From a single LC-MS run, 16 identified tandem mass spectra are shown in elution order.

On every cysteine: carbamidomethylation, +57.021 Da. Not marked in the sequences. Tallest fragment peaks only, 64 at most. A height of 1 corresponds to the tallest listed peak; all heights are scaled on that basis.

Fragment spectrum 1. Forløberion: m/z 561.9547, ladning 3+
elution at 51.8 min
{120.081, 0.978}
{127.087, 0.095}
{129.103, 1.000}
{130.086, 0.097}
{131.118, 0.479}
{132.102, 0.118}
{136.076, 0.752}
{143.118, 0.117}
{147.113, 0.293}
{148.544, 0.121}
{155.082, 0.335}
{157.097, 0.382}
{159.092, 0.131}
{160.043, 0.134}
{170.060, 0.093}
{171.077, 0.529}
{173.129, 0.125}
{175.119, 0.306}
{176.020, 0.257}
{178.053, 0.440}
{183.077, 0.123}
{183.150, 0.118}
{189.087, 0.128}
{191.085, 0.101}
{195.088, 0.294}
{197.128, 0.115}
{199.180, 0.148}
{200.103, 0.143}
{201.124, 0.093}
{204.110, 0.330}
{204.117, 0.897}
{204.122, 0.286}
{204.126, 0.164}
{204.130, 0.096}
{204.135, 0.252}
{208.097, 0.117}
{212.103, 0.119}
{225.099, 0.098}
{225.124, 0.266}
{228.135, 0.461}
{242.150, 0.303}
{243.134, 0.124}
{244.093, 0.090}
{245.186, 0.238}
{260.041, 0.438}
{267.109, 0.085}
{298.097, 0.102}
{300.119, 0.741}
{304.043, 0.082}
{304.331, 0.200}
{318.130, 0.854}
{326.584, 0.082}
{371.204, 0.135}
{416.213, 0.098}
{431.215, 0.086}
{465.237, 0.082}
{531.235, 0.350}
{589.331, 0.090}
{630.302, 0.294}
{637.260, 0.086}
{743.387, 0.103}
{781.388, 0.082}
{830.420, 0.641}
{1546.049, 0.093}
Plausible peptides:
* LQAQQDAVSLVCHSK (0.90)
Modified residues: only the fixed ones | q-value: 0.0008 | Order not fixed by the main ion series: L1-Q2, A3-V8, H13-S14
Assigned peaks: y1-H2O (129.103); y1-NH3 (130.086); y1 (147.113); b2-NH3 (225.124); b2 (242.150); y3 (371.204); y4 (531.235); y5 (630.302); y6 (743.387); y7 (830.420)

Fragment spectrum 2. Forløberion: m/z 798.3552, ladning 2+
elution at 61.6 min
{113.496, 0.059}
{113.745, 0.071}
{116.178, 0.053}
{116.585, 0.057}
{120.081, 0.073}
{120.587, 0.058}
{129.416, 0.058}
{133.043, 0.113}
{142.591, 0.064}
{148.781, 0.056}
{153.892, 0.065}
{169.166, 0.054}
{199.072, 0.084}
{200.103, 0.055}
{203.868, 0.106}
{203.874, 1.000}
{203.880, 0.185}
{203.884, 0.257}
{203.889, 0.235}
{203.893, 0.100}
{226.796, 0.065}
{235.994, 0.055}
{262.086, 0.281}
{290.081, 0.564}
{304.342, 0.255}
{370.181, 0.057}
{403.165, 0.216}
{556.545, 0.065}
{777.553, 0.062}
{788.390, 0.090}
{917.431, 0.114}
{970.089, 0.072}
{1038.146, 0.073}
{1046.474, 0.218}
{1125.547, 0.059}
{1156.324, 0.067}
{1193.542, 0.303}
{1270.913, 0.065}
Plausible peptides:
* CELFEEEQIGGER (0.90)
Modified residues: only the fixed ones | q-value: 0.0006 | Order not fixed by the main ion series: C1-E2, E7-R13
Assigned peaks: Imm-F (120.081); a1 (133.043); a2 (262.086); b2 (290.081); b3 (403.165); y7 (788.390); y8 (917.431); y9 (1046.474); y10 (1193.542)

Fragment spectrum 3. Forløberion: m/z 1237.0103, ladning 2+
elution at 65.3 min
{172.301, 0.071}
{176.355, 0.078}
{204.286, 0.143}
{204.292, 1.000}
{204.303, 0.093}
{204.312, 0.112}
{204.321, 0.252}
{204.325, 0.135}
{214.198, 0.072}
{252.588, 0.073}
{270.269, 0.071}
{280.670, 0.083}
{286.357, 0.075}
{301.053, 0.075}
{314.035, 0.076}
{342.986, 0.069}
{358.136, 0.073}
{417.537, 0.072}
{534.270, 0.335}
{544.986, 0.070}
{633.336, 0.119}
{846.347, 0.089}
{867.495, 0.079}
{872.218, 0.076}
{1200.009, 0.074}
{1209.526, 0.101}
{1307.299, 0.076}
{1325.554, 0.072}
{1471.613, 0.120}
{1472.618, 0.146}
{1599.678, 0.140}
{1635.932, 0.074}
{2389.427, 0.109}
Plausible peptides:
* GEGCNENIQFDCEATDVCNLK (0.90)
Modified residues: only the fixed ones | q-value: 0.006 | Order not fixed by the main ion series: G1-I8, F10-D11, C12-D16, C18-K21
Assigned peaks: y4 (534.270); y5 (633.336); y10 (1209.526); y12 (1471.613); y12 iso1 (1472.618); y13 (1599.678)

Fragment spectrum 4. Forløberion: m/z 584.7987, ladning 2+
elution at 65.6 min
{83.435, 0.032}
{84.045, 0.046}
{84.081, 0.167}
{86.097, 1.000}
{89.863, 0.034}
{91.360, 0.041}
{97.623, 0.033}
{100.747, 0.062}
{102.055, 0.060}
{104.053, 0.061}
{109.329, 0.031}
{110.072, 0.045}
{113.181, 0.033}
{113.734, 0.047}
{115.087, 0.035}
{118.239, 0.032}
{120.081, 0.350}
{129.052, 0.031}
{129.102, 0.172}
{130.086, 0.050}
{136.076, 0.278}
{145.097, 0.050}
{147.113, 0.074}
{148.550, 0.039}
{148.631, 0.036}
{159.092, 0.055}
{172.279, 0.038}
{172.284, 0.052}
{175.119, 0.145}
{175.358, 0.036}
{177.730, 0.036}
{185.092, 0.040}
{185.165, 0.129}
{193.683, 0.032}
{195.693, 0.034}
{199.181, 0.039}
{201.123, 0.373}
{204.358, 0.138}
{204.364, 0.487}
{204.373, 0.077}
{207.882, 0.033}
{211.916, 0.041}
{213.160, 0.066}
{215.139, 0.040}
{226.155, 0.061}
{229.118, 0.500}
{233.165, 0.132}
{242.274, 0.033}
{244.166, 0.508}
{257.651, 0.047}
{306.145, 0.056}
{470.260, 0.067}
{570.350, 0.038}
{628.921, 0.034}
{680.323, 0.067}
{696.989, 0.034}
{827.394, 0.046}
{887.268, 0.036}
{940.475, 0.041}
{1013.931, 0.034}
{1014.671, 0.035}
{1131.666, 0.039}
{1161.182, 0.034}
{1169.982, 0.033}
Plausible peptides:
* VELFGTYDPK (0.98)
Modified residues: none | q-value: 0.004 | Order not fixed by the main ion series: V1-E2, G5-D8
Assigned peaks: Imm-E-H2O (84.045); Imm-K-NH3 (84.081); Imm-L/I (86.097); Imm-E (102.055); Imm-F (120.081); y1-H2O (129.102); y1-NH3 (130.086); Imm-Y (136.076); y1 (147.113); a2 (201.123); y2-H2O (226.155); b2 (229.118); y2 (244.166); int FGT (306.145); y6 (680.323); y7 (827.394); y8 (940.475)

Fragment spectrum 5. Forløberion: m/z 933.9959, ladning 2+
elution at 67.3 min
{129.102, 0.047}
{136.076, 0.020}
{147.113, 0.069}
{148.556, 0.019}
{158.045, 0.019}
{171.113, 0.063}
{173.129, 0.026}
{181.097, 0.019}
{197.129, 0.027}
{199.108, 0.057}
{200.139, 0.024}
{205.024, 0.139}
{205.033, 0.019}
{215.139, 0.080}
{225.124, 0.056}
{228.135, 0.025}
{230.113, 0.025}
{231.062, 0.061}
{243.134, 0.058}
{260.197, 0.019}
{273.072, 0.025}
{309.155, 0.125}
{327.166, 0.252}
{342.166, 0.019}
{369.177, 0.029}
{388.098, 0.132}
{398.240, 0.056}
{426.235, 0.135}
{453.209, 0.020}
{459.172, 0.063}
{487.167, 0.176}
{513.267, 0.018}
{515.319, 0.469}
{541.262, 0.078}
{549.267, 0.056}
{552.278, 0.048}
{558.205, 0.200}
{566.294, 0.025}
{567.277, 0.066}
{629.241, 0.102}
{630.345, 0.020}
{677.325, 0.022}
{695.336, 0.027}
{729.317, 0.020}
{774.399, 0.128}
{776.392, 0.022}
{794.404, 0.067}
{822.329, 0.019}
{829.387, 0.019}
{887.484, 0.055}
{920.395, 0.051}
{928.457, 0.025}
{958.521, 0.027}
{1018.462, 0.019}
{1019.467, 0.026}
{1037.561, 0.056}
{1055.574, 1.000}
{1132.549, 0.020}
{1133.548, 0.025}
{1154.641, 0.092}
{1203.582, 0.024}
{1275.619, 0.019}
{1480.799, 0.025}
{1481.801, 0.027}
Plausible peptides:
* ELGSPTQVPALGSDPASLK (0.99)
Modified residues: none | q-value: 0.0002 | Order not fixed by the main ion series: E1-L2, G3-S4, P5-Q7, G12-S13, P15-S17
Assigned peaks: y1-H2O (129.102); y1 (147.113); int LG (171.113); int PT-H2O (181.097); int VP (197.129); int PT (199.108); int QV-CO (200.139); a2 (215.139); b2-H2O (225.124); int QV (228.135); int TQ (230.113); b2 (243.134); y2 (260.197); int PTQ-H2O (309.155); int PTQ (327.166); b4-H2O (369.177); int PTQV (426.235); y5 (515.319); int PALGSD (541.262); b6-H2O (567.277); y6 (630.345); b7-H2O (695.336); y8 (774.399); b8-H2O (794.404); y9 (887.484); y10 (958.521); y11-H2O (1037.561); y11 (1055.574); y12 (1154.641); y15 (1480.799); y15 iso1 (1481.801)

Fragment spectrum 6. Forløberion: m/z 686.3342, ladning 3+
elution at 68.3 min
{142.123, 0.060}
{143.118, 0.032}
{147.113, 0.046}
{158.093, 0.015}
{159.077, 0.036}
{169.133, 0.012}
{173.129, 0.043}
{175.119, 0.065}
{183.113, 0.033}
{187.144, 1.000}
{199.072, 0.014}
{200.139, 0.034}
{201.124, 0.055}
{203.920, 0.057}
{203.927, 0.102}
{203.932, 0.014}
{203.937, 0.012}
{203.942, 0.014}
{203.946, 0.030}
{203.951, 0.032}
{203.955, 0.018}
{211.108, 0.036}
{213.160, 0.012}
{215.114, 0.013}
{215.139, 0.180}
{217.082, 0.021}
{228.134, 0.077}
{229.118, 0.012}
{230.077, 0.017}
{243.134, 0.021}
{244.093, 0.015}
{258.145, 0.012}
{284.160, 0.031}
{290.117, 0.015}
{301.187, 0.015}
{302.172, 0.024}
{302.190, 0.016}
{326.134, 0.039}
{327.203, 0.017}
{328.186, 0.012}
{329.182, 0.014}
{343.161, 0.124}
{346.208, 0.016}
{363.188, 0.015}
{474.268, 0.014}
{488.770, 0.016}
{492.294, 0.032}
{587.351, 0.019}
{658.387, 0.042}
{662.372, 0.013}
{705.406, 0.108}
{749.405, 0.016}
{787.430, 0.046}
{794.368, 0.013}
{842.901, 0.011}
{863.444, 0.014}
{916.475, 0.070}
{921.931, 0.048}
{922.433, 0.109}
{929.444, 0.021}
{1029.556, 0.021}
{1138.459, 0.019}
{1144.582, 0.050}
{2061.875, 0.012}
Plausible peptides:
* TISAMANYNDRDGGVLFGR (0.90)
Modified residues: none | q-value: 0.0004 | Order not fixed by the main ion series: T1-I2, M5-D10, R11-D12, G13-V15, L16-G18
Assigned peaks: y1-NH3 (158.093); int SA (159.077); int IS-CO (173.129); y1 (175.119); int IS-H2O (183.113); a2 (187.144); int IS (201.124); int VL (213.160); y2-NH3 (215.114); b2 (215.139); int ND (230.077); b3-H2O (284.160); int SAM (290.117); b3 (302.172); int GGVL (327.203); y9++ (488.770); y4 (492.294); y7 (705.406); y15++ (842.901); y17++ (921.931)

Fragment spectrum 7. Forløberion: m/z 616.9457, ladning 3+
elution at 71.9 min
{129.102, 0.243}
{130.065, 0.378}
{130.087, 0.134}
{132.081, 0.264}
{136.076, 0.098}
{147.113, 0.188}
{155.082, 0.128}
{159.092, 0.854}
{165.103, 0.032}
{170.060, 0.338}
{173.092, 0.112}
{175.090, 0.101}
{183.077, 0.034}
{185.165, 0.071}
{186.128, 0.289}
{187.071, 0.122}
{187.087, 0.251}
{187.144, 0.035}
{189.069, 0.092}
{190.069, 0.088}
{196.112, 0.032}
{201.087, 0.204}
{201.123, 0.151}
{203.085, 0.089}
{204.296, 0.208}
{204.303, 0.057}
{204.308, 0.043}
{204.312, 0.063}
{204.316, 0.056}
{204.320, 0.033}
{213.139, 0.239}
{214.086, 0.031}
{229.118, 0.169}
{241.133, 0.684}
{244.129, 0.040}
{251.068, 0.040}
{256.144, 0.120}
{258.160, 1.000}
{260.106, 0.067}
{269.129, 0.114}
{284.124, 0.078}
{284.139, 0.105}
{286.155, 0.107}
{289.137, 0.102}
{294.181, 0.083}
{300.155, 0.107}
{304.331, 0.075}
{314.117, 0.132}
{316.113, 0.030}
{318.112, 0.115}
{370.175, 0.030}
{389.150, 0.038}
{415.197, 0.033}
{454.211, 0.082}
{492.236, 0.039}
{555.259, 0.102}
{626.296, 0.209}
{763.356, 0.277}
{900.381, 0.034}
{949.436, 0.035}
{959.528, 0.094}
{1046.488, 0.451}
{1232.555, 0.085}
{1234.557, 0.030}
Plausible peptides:
* WVEAMGEPWHATCFK (0.99)
Modified residues: only the fixed ones | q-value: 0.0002 | Order not fixed by the main ion series: W1-V2, A4-M5, G6-E7
Assigned peaks: y1-H2O (129.102); y1-NH3 (130.087); y1 (147.113); Imm-W (159.092); a2 (258.160); int AMG (260.106); y4-H2O++ (269.129); int GEP (284.124); b2 (286.155); y2 (294.181); int VEA (300.155); int MGE (318.112); int EAMG (389.150); b3 (415.197); y3 (454.211); int PWHA (492.236); y4 (555.259); y5 (626.296); y6 (763.356); y7 (949.436); y8 (1046.488); y10 (1232.555)

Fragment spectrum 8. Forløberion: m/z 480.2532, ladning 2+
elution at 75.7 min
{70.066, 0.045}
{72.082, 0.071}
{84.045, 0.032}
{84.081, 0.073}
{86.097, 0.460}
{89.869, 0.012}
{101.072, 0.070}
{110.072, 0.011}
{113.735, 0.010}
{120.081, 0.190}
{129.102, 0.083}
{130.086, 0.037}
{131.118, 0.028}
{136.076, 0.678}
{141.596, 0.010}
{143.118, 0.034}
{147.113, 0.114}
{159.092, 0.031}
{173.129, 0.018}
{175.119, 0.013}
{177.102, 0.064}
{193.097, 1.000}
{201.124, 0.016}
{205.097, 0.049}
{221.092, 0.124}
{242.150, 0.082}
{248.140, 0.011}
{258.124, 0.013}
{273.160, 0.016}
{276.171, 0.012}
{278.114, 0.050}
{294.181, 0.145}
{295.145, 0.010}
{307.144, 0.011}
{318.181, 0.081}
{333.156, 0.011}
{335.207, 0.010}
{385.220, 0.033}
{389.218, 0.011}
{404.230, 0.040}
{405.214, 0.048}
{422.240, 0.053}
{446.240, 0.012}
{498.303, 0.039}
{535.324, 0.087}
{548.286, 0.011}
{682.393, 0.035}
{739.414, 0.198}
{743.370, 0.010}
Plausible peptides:
* GYGFLQFK (0.99)
Modified residues: none | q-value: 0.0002 | Order not fixed by the main ion series: G1-Y2
Assigned peaks: Imm-Q-NH3 (84.045); Imm-K-NH3 (84.081); Imm-L/I (86.097); Imm-Q (101.072); Imm-F (120.081); y1-H2O (129.102); y1-NH3 (130.086); Imm-Y (136.076); y1 (147.113); int GF-CO (177.102); a2 (193.097); int GF (205.097); b2 (221.092); int LQ (242.150); y2-H2O (276.171); b3 (278.114); y2 (294.181); int GFL (318.181); int FLQ (389.218); y3-H2O (404.230); y3-NH3 (405.214); y3 (422.240); int GFLQ (446.240); y4 (535.324); y5 (682.393); y6 (739.414)

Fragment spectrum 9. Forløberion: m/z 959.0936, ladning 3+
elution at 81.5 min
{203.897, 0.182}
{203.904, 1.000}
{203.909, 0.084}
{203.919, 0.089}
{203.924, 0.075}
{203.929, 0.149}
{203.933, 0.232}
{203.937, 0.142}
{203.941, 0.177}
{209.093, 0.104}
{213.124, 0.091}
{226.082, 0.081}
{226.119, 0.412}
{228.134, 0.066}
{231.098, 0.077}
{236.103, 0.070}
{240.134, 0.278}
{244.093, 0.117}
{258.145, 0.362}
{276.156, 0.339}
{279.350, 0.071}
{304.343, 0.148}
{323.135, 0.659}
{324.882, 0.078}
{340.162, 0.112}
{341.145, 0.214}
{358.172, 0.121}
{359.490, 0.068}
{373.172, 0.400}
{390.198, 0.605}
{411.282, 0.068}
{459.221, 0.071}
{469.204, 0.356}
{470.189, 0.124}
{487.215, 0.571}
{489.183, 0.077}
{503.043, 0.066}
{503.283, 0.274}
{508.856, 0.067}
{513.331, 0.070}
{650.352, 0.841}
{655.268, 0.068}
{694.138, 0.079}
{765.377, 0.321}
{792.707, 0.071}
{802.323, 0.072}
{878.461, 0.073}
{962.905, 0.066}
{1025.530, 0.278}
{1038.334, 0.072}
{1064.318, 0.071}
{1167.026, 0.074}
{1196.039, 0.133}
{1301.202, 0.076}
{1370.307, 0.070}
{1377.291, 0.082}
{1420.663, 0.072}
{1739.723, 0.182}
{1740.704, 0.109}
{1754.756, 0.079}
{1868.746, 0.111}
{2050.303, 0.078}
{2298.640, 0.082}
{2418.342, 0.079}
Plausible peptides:
* DNKEGEEYNGGREEQDFIDFLNEK (0.90)
Modified residues: none | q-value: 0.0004 | Order not fixed by the main ion series: D1-K3, G5-E7, Y8-D16, E23-K24
Assigned peaks: int LN (228.134); int QD (244.093); y2-H2O (258.145); y2 (276.156); b3-H2O (340.162); b3-NH3 (341.145); b3 (358.172); y3-NH3 (373.172); y3 (390.198); a4 (459.221); b4-H2O (469.204); b4-NH3 (470.189); b4 (487.215); y4 (503.283); y5 (650.352); b6-H2O (655.268); y6 (765.377); b7 (802.323); y7 (878.461); y8 (1025.530)

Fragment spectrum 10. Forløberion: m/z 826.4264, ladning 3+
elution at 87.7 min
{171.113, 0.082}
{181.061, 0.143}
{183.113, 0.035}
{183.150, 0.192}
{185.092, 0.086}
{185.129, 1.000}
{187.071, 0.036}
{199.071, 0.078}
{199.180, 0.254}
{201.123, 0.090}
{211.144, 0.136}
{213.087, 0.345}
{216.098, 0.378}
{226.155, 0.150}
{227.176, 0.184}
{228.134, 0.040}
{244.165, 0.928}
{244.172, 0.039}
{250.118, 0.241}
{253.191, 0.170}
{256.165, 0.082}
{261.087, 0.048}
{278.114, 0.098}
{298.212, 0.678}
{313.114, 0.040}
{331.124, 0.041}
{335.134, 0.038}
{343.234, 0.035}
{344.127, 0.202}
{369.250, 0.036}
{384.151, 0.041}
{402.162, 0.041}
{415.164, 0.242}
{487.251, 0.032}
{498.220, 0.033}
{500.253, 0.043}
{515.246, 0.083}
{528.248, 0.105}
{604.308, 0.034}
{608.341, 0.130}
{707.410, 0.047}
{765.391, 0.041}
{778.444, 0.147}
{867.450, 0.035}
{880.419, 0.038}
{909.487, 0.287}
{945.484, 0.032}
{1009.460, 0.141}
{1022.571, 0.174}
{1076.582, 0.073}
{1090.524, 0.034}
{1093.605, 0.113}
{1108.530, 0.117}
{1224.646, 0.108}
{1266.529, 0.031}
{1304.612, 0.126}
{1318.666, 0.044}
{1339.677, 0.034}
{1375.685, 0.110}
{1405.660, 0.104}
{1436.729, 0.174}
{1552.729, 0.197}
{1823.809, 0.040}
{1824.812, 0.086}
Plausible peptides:
* ALLLADTNIFTTEEGMREEVPK (0.90)
Modified residues: none | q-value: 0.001 | Order not fixed by the main ion series: A1-L2, L4-I9, T12-E14, G15-E19, P21-K22
Assigned peaks: b2 (185.129); y2-H2O (226.155); y2 (244.165); b3 (298.212); int DTN-H2O (313.114); int DTN (331.124); y3 (343.234); int ADTN (402.162); y8 (945.484); y19++ (1090.524); y11 (1304.612); y12 (1405.660); y13 (1552.729)

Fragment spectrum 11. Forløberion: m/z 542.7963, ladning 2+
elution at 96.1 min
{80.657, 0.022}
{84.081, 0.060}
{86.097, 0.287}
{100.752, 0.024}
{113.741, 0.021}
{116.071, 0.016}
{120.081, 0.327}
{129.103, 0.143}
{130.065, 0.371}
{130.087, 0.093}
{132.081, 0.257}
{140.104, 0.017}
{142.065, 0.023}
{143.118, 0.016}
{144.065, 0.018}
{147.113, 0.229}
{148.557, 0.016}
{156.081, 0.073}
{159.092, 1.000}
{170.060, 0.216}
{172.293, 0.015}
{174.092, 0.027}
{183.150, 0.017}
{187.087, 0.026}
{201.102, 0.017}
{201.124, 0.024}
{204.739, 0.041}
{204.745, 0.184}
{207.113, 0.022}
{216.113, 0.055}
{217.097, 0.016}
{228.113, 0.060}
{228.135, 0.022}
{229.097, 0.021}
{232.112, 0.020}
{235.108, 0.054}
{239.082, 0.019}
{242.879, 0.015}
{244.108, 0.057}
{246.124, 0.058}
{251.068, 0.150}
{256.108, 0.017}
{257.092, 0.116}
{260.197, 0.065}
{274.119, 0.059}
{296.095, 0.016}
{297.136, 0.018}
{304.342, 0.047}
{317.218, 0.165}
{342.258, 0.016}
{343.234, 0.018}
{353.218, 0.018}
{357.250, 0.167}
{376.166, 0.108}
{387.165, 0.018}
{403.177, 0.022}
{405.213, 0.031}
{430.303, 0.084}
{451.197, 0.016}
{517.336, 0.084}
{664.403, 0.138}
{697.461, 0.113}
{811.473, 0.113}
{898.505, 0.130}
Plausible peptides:
* WSFFSIGIK (0.99)
Modified residues: none | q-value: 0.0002 | Order not fixed by the main ion series: none
Assigned peaks: Imm-K-NH3 (84.081); Imm-L/I (86.097); Imm-F (120.081); y1-H2O (129.103); y1-NH3 (130.087); y1 (147.113); Imm-W (159.092); int SI (201.124); int SF-CO (207.113); int SF-H2O (217.097); int SF (235.108); a2 (246.124); b2-H2O (256.108); y2 (260.197); b2 (274.119); y3 (317.218); b3-H2O (403.177); int FSIG (405.213); y4 (430.303); y5 (517.336); y6 (664.403); y7 (811.473); y8 (898.505)

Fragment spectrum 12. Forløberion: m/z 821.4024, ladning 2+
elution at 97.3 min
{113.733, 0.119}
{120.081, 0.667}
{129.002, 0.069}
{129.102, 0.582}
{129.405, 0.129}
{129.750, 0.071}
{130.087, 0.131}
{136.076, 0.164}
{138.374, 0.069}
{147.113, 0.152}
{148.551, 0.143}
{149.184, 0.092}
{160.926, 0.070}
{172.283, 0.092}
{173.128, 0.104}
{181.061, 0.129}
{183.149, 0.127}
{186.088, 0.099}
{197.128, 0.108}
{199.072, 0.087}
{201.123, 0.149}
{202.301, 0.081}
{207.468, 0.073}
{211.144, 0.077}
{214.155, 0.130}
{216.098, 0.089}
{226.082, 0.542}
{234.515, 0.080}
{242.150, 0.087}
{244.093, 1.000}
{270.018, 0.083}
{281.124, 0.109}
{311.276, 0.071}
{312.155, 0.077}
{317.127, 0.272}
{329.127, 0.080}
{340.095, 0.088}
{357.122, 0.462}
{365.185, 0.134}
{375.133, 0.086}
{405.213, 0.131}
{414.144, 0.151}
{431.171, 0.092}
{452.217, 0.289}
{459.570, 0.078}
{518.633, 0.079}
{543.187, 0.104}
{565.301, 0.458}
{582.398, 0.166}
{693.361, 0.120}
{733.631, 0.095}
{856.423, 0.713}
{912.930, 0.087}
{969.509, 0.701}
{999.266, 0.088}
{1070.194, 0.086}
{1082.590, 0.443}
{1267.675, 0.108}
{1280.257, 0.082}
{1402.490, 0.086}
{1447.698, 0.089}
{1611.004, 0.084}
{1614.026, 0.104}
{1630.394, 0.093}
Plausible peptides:
* ENMGQIIYQLSSMK (0.99)
Modified residues: none | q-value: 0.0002 | Order not fixed by the main ion series: E1-N2, G4-Q5, S12-M13
Assigned peaks: y1-H2O (129.102); y1-NH3 (130.087); Imm-Y (136.076); y1 (147.113); int LS-CO (173.128); int GQ (186.088); int LS (201.123); int QI-CO (214.155); a2 (216.098); b2-H2O (226.082); int QI (242.150); b2 (244.093); int MGQ (317.127); b3-H2O (357.122); y3 (365.185); b3 (375.133); int IYQ (405.213); b4-H2O (414.144); int NMGQ (431.171); y4 (452.217); b5-NH3 (543.187); y5 (565.301); y6 (693.361); y7 (856.423); y8 (969.509); y9 (1082.590); y11 (1267.675)

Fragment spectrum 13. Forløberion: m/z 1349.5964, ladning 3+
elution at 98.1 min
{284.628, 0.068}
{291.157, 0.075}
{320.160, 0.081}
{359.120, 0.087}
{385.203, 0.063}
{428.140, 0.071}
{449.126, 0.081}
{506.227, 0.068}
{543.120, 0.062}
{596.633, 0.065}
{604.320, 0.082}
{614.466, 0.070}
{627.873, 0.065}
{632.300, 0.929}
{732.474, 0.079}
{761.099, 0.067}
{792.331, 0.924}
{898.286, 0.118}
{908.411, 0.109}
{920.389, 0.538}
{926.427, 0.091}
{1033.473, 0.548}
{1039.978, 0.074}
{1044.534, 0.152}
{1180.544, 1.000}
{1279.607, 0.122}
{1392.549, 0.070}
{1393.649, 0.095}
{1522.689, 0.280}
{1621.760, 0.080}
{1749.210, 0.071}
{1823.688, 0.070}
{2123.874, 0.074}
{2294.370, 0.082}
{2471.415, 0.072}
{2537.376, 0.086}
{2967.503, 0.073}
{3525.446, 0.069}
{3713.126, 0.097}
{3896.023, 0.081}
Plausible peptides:
* ATYGDVGYVSTCTCCQPYLTQVENVFLQCPSGESR (0.90)
Modified residues: only the fixed ones | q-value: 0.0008 | Order not fixed by the main ion series: A1-V9, S10-Q16, P17-Q21, P30-R35
Assigned peaks: int VGY (320.160); int CCQ (449.126); y6 (632.300); y7 (792.331); b9-H2O (908.411); y8 (920.389); b9 (926.427); y9 (1033.473); y10 (1180.544); y11 (1279.607); y12 (1393.649); y13 (1522.689); y14 (1621.760); b16 (1823.688)

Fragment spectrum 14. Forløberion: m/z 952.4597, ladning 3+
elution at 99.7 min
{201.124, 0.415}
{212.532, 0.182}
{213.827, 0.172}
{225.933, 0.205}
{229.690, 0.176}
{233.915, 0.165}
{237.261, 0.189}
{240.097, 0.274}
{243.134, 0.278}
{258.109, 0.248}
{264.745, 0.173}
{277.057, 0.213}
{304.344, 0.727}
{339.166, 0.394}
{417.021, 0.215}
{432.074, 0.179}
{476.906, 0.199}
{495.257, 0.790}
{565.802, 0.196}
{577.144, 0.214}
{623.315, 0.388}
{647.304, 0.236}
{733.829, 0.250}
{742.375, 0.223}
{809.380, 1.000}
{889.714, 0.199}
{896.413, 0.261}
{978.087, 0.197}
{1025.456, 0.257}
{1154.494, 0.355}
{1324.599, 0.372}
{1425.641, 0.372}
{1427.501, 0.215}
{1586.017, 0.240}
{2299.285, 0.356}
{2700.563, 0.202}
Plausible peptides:
* EQVQSLGAEFLEVTGIEESGEGAGGYAK (0.90)
Modified residues: none | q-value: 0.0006 | Order not fixed by the main ion series: E1-Q2, V3-G7, A8-V13, G15-I16, G20-E21, G22-A23, G24-K28
Assigned peaks: y2-NH3 (201.124); b2-H2O (240.097); int LE (243.134); b2 (258.109); b3-H2O (339.166); y5 (495.257); y7 (623.315); b7 (742.375); y9 (809.380); y10 (896.413); y11 (1025.456); y12 (1154.494); y14 (1324.599); y15 (1425.641)

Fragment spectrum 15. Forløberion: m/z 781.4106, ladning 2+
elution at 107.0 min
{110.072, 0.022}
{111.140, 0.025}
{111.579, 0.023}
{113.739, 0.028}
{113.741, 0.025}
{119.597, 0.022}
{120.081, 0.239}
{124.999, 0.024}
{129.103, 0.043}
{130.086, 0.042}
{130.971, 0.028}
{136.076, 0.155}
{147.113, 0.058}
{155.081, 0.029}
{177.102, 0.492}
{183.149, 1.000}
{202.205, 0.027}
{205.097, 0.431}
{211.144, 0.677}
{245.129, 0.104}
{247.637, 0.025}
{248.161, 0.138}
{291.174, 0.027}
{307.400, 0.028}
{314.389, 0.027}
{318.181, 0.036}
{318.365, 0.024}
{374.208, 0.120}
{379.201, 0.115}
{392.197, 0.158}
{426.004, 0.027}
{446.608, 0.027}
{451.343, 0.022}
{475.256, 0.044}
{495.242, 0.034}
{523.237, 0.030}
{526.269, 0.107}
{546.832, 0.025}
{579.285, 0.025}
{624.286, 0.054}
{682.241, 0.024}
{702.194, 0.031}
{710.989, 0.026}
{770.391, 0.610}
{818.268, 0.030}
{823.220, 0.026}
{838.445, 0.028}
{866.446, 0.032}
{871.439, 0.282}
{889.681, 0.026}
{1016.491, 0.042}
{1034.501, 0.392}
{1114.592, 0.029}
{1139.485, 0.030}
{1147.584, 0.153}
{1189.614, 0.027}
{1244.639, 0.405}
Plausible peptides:
* GFIPLYTPFFMTK (0.99)
Modified residues: none | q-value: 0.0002 | Order not fixed by the main ion series: G1-F2, P8-F9
Assigned peaks: Imm-F (120.081); y1-H2O (129.103); y1-NH3 (130.086); Imm-Y (136.076); y1 (147.113); a2 (177.102); int IP-CO (183.149); b2 (205.097); int IP (211.144); int PF (245.129); y2 (248.161); b3 (318.181); int PLY (374.208); y3 (379.201); int PFF (392.197); int PLYT (475.256); int PFFM (523.237); y4 (526.269); int PFFMT (624.286); y6 (770.391); y7 (871.439); y8-H2O (1016.491); y8 (1034.501); y9 (1147.584); y10 (1244.639)

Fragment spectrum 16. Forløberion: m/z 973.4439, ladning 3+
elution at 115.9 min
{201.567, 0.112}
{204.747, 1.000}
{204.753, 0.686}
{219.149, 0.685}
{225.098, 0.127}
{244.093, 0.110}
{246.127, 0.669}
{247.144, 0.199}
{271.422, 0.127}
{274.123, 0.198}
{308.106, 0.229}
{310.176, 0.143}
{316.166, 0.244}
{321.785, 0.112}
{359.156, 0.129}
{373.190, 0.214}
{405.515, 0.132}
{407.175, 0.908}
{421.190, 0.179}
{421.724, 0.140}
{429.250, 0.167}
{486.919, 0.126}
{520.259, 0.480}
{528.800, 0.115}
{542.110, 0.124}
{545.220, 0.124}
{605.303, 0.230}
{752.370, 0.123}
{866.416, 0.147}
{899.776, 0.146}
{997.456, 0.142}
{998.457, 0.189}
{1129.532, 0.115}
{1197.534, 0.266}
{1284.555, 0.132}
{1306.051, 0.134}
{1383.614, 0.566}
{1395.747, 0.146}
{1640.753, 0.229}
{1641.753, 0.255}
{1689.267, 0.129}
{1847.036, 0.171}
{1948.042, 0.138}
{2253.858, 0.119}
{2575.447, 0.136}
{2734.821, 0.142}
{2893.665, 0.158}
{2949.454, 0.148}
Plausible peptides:
* VFCLVGDAESAEGSIWEAMNFASHYK (0.90)
Modified residues: only the fixed ones | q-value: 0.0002 | Order not fixed by the main ion series: V1-F2, V5-E12, G13-I15, E17-A18, A22-H24, Y25-K26
Assigned peaks: a2 (219.149); int GDA (244.093); b2 (247.144); y2 (310.176); int AESA (359.156); int CLV (373.190); b3 (407.175); int FCL (421.190); b4 (520.259); y5 (605.303); y6 (752.370); y7 (866.416); y8 (997.456); y10 (1197.534); y11 (1383.614); y14 (1640.753); y14 iso1 (1641.753)

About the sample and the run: Enzyme: trypsin. Acquisition instrument: Q Exactive.